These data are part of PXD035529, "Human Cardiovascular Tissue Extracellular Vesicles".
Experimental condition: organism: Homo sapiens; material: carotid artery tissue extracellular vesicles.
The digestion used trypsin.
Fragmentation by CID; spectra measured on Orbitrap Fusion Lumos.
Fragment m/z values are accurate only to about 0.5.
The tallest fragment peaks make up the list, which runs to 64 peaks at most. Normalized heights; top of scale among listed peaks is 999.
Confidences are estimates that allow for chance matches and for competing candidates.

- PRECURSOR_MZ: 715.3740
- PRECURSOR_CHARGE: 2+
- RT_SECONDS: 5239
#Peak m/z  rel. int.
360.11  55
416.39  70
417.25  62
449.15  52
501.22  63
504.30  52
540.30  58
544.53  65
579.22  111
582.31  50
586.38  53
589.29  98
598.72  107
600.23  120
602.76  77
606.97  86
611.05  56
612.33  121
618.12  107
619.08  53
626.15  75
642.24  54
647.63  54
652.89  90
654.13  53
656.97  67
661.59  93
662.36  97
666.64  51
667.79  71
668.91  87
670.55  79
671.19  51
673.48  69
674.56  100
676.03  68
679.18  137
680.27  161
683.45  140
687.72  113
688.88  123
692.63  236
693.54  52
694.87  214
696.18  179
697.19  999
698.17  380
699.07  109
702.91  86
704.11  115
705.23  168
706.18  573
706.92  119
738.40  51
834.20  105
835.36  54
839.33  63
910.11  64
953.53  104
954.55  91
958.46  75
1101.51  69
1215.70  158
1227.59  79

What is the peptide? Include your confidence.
{"LTDFNFLM[Dioxidation]VLGK": "90%"}

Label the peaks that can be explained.
416.39 -> y4, 579.22 -> y5, 692.63 -> y6, 953.53 -> y8, 1215.70 -> y10, 738.40 -> b6, 449.15 -> a4, 706.18 -> parent-H2O++, 693.54 -> y6 M+1

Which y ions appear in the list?
y4, y5, y6, y8 and y10.

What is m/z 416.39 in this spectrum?
You are looking at y4 at m/z 416.39, which corresponds to the last 4 residues (VLGK), charge 1+.

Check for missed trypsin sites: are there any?
Zero missed sites.